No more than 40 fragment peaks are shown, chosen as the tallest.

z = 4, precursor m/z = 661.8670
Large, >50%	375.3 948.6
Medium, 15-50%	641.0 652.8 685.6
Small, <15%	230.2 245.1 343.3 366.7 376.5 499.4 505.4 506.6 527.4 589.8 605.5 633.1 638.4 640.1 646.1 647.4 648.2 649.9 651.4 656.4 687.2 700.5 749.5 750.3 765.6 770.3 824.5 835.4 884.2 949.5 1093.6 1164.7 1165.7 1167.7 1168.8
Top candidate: (+229.16)-LETNPDIK(+229.16)PSNVEPM(+15.99)EK(+229.16)
Match probability: 99%
Lower-ranked matches: nothing close
Calculated monoisotopic mass: 2643.4398 Da
Mass error: -0.3 ppm
Intensity explained: 65%
Backbone bonds with an ion: 6 of 16
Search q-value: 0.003
Species: Homo sapiens
Fragment annotation: b1 at 343.3, y4²⁺ at 375.3, y2 at 505.4, y8²⁺ at 589.8, y9²⁺ at 638.4, b8²⁺ at 685.6, y4 at 749.5, y4+i at 750.3, b12²⁺ at 884.2, b13²⁺ at 948.6

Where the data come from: The sample is from Homo sapiens. enzyme=trypsin. Fragmentation was carried out by CID, with Orbitrap Fusion Lumos as the instrument. Fragment tolerance: 0.5 m/z.